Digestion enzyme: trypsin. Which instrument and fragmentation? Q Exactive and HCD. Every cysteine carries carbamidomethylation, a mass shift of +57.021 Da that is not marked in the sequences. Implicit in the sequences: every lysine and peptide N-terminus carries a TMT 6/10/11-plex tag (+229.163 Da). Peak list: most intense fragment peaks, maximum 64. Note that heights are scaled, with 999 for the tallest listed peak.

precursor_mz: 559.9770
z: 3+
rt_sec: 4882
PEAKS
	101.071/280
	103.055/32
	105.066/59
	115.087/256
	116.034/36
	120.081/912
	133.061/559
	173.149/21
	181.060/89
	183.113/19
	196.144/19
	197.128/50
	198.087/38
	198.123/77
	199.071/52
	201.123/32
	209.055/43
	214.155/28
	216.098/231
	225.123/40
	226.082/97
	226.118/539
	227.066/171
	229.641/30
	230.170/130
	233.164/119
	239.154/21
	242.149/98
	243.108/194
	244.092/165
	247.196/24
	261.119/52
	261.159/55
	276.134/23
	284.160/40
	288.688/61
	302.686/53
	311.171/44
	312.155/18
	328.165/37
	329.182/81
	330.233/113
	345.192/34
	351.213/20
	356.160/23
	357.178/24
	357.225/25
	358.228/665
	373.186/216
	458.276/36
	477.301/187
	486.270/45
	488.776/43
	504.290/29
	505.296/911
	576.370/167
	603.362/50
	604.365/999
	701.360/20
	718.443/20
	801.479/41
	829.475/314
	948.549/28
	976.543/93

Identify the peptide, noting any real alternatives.
QFVPQFISQLQN (very strong)

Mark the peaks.
101.071 -> Imm-Q, 116.034 -> y1-17, 120.081 -> Imm-F, 133.061 -> y1, 183.113 -> int. IS-18, 197.128 -> int. VP, 198.087 -> int. SQ-18, 198.123 -> int. PQ-28, 201.123 -> int. IS, 214.155 -> int. QL-28, 216.098 -> int. SQ, 226.118 -> int. PQ, 230.170 -> tag ion, 233.164 -> int. FI-28, 242.149 -> int. QL, 243.108 -> y2-18, 244.092 -> y2-17, 261.119 -> y2, 261.159 -> int. FI, 276.134 -> int. QF, 311.171 -> int. ISQ-18, 329.182 -> int. ISQ, 330.233 -> a1, 357.178 -> y3-17, 358.228 -> b1, 373.186 -> int. PQF, 477.301 -> a2, 486.270 -> int. PQFI, 505.296 -> b2, 576.370 -> a3, 604.365 -> b3, 701.360 -> int. PQFISQ, 801.479 -> a5, 829.475 -> b5, 948.549 -> a6, 976.543 -> b6

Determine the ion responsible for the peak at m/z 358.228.
That peak, m/z 358.228, is b1: the first residue (Q), charge 1+.